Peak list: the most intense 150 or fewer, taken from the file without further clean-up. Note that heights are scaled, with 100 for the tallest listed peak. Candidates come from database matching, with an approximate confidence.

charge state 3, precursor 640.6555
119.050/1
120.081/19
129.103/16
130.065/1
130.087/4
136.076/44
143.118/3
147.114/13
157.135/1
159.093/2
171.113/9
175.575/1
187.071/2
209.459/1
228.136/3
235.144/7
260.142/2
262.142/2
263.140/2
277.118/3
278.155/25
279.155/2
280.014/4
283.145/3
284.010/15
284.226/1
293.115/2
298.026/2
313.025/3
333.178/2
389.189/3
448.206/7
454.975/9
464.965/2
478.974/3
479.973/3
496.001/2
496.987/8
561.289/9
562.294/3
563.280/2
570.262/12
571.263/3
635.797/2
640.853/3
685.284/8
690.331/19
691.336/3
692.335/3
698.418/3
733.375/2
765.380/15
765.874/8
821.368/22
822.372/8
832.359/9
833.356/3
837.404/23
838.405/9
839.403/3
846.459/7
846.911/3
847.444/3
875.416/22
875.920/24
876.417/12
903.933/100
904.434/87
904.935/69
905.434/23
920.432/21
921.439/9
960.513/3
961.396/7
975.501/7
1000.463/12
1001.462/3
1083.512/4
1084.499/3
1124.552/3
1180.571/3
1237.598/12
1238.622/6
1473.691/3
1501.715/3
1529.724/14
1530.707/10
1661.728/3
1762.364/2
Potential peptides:
#1 IGGYWRILEFDYEMK	0.90
PTMs: none
Elemental formula: C91H130N20O24S
Calculated mass: 1918.9288 Da
Error: +8.3 ppm
Precursor neutral mass: 1918.945 Da
Order taken from the database: W5-R6, Y12-E13
Assigned peaks: 147.114 y1 | 278.155 y2 | 570.262 y4 | 685.284 y5 | 832.359 y6 | 961.396 y7 | 765.380 y11²⁺ | 846.911 y12²⁺ | 875.416 y13²⁺ | 903.933 y14²⁺ | 171.113 b2 | 228.136 b3 | 733.375 b6 | 846.459 b7 | 129.103 y1-H2O | 130.087 y1-NH3 | 260.142 y2-H2O | 389.189 y3-H2O | 277.118 y4-NH3²⁺ | 143.118 a2 | 293.115 internal-YE | 120.081 imm(F) | 136.076 imm(Y) | 159.093 imm(W) | 279.155 y2+i | 571.263 y4+i | 833.356 y6+i | 875.920 y13²⁺+i | 876.417 y13²⁺+2i | 904.434 y14²⁺+i | 904.935 y14²⁺+2i | 905.434 y14²⁺+3i

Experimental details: The sample was obtained from Homo sapiens. Cleaved with trypsin. Spectra were acquired by HCD fragmentation.